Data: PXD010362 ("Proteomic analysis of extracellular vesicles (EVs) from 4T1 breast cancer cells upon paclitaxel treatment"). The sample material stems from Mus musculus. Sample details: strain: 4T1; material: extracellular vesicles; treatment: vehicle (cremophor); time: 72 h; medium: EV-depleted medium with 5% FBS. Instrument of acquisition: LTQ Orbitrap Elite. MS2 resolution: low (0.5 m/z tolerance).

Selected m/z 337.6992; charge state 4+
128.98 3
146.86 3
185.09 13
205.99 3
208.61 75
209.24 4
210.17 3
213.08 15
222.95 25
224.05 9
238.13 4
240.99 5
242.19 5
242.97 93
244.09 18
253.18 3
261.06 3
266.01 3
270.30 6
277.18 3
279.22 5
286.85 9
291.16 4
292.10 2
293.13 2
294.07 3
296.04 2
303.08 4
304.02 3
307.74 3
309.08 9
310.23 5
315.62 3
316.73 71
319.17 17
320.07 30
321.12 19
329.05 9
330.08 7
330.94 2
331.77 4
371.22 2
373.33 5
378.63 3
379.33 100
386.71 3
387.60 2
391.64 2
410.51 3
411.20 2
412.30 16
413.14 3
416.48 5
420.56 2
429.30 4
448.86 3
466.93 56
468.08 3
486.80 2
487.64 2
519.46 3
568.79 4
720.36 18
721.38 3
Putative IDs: no reliable match